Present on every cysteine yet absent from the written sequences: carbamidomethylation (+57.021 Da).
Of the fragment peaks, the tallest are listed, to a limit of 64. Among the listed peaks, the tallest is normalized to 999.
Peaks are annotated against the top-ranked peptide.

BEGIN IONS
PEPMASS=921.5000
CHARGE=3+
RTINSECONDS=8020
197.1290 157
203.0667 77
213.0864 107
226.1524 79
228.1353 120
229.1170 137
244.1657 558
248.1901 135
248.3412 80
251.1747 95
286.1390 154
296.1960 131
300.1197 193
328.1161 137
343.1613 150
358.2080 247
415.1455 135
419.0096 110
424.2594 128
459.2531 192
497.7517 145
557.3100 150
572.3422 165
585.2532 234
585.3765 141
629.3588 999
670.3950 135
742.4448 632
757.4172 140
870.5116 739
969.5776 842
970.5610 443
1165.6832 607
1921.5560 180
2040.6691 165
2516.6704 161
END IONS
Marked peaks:
m/z 197.1290: int(PV)
m/z 203.0667: int(DS)
m/z 213.0864: int(DP)
m/z 226.1524: y2-H2O
m/z 228.1353: int(VQ)
m/z 229.1170: int(ID)
m/z 244.1657: y2
m/z 286.1390: b3
m/z 296.1960: int(PVV)
m/z 300.1197: int(PDS)
m/z 328.1161: int(DPD)
m/z 343.1613: int(LDN)
m/z 358.2080: y3
m/z 415.1455: int(DPDS)
m/z 459.2531: y4
m/z 557.3100: int(PLFQA)
m/z 572.3422: y5
m/z 585.2532: b6
m/z 629.3588: y6
m/z 670.3950: int(PLFQAI)
m/z 742.4448: y7
m/z 870.5116: y8
m/z 969.5776: y9
m/z 1165.6832: y11
Possible peptides:
1. GIDPDSPLFQAILDNPVVQLGLTNPK picked at isotope +1: 90%
Modifications: none
Elemental formula: C125H201N31O39
Calculated monoisotopic mass: 2760.4698 Da
Matched intensity: 79%
Bonds covered: 11 of 25
Taxon: Homo sapiens
Precursor neutral mass: 2761.478 Da (M+1 peak)
Stretches of unproven order: G1-D3, P4-S6, P7-N15, P16-V17, P25-K26

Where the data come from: The sample under study is from Homo sapiens. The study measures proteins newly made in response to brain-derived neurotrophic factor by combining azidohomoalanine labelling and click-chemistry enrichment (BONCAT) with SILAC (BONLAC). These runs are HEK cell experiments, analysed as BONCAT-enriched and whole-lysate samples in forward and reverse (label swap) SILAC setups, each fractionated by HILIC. Sample details: material: cultured cells; fraction: HILIC fraction 8. Protease used: trypsin. Fragmented using HCD.